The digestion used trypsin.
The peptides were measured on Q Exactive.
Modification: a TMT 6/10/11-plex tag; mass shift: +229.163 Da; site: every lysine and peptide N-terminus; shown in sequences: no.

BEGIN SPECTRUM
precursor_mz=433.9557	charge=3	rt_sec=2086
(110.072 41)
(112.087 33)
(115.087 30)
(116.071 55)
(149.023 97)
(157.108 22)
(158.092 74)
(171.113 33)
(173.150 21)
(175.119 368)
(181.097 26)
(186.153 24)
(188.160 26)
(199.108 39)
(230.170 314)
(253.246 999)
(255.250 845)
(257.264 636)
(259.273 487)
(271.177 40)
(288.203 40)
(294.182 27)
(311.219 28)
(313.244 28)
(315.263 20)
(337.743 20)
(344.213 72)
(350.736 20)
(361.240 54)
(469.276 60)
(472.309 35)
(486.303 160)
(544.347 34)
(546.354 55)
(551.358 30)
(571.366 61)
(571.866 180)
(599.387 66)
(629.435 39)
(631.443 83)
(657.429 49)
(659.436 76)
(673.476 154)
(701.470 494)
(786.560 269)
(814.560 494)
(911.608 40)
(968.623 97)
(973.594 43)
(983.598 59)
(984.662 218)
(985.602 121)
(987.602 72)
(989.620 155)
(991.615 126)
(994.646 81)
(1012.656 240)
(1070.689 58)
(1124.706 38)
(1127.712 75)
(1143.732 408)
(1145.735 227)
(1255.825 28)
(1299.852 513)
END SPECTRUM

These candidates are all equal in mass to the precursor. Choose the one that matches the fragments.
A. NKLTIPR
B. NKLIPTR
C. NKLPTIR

Answer C: NKLPTIR. Match counts for b and y ions: 6 for A, 6 for B and 9 for C.

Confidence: 99%
Annotated peaks: 112.087 (imm R-NH3) | 157.108 (y1-H2O) | 158.092 (y1-NH3) | 175.119 (y1) | 230.170 (intact tag) | 271.177 (y2-NH3) | 288.203 (y2) | 344.213 (b1) | 469.276 (y4-NH3) | 486.303 (y4) | 599.387 (y5) | 673.476 (a2) | 701.470 (b2) | 786.560 (a3) | 814.560 (b3) | 911.608 (b4) | 984.662 (a5) | 994.646 (b5-H2O) | 1012.656 (b5) | 1299.852 (precursor)